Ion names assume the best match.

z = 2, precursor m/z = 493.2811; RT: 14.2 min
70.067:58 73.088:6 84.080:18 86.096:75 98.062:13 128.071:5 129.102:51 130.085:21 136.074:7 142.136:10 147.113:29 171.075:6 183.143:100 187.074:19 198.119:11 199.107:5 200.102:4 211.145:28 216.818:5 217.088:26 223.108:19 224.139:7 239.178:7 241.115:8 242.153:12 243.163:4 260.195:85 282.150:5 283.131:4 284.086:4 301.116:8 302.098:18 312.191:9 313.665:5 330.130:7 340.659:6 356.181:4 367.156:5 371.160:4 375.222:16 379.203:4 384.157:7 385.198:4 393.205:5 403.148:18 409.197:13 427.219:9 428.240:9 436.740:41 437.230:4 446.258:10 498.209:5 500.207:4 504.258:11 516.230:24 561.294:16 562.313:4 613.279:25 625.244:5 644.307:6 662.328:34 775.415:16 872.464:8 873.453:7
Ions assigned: a(2) at 183.143, y(2) at 260.195, imm L/I at 86.096, imm P at 70.067, y(1)-H2O at 129.102, y(8)++ at 436.740, y(6) at 662.328, y(1) at 147.113, b(2) at 211.145, internal-PITDAD at 613.279, y(1)-NH3 at 130.085, internal-DA at 187.074, internal-DAD at 302.098, internal-TDAD at 403.148, imm K-NH3 at 84.080, y(5) at 561.294, y(7) at 775.415, y(3) at 375.222, y(4) at 446.258, internal-PITD at 427.219, y(4)-H2O at 428.240, internal-PIT at 312.191, y(8) at 872.464, y(8) M+1 at 873.453, y(6)-H2O at 644.307, y(2)-NH3 at 243.163, y(7)-H2O++ at 379.203
Top candidate: LPITDADLK
Match probability: 0.99
Chemical formula: C44H76N10O15 | Theoretical neutral mass: 984.5492 Da | Share of listed intensity explained: 72% | Bond coverage: 8 of 8 | Protein match: Uncharacterized protein LOC102655436 (LOC102655436, A0A7M7MSH4) | Protein positions: 953-961 | Stretches of unproven order: none

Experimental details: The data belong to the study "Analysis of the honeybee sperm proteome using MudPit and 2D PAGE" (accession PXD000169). The sample under study is from Apis mellifera. Sample details: material: sperm; time: adult male, 2-3 weeks after emergence; method: MudPIT, strong cation exchange then C18, Agilent QTOF. Enzymatic digestion was performed using trypsin.